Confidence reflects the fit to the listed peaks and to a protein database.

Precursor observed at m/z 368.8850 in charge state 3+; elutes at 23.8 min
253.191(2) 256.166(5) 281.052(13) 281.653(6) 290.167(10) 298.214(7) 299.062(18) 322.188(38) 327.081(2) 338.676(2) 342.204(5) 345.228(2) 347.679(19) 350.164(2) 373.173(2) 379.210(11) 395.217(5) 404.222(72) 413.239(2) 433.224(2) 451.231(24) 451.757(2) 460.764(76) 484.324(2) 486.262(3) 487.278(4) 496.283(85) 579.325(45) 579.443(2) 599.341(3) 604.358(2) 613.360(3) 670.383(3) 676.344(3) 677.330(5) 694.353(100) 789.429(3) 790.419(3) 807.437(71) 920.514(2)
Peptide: LALLDKEFR - very strong, 99%
Modified residues: none | Calculated mass: 1103.6339 Da | Error: -0.7 ppm | Matched intensity: 89% | Cleavages seen: 7 of 8
Assigned peaks:
mz,ion
281.653,y4-NH3 2+
290.167,y4 2+
298.214,b3
322.188,y2
338.676,y5-H2O 2+
342.204,int. LLD
347.679,y5 2+
373.173,int. DKE
395.217,y6-H2O 2+
404.222,y6 2+
413.239,int. ALLD
433.224,y3-H2O
451.231,y3
451.757,y7-H2O 2+
460.764,y7 2+
487.278,y8-H2O 2+
496.283,y8 2+
579.325,y4
676.344,y5-H2O
677.330,y5-NH3
694.353,y5
789.429,y6-H2O
807.437,y6
920.514,y7

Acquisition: Enzyme used for proteolysis: trypsin. Instrument used: Orbitrap Exploris 480. Fragmentation used: HCD.